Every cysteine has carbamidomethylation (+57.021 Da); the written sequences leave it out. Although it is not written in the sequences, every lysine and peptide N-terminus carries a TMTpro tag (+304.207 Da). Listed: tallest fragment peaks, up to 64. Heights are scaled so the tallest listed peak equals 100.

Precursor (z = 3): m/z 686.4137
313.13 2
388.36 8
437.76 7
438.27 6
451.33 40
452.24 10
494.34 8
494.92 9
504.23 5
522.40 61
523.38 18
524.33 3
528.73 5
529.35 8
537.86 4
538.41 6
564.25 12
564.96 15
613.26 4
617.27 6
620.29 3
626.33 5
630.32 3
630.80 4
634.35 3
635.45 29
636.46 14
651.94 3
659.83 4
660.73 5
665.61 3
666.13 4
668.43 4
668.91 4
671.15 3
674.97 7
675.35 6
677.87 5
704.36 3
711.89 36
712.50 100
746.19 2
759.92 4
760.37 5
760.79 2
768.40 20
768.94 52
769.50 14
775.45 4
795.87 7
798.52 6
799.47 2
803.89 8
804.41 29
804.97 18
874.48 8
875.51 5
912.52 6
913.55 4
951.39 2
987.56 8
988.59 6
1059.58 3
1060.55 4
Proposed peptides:
1. ATQVAVLSANYIAK 99%
Error: +0.7 ppm | Share of listed intensity explained: 50% | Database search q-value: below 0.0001 | Source protein: Glycine dehydrogenase (decarboxylating) (gcvP, A0A291Q3R1) | Location: 783-796 | Species: Streptomyces formicae | Observed mass: 2056.219 Da
Fragment annotation:
388.36: b5++
451.33: y1
452.24: y1 isotope
494.34: b7++
522.40: y2
523.38: y2 isotope
537.86: b8++
635.45: y3
636.46: y3 isotope
704.36: b4
711.89: b11++
768.94: b12++
775.45: b5
798.52: y4
799.47: y4 isotope
804.41: b13++
874.48: b6
875.51: b6 isotope
912.52: y5
913.55: y5 isotope
987.56: b7

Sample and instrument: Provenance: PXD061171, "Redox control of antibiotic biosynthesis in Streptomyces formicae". Species of origin: Streptomyces formicae. Experimental condition: material: whole-cell biomass; medium: SFM agar; time: 5 days growth. The protein sample was treated with trypsin for digestion. Precursors were fragmented using CID; instrument: Orbitrap Eclipse. Fragments were measured at unit resolution, so match them within 0.5 m/z.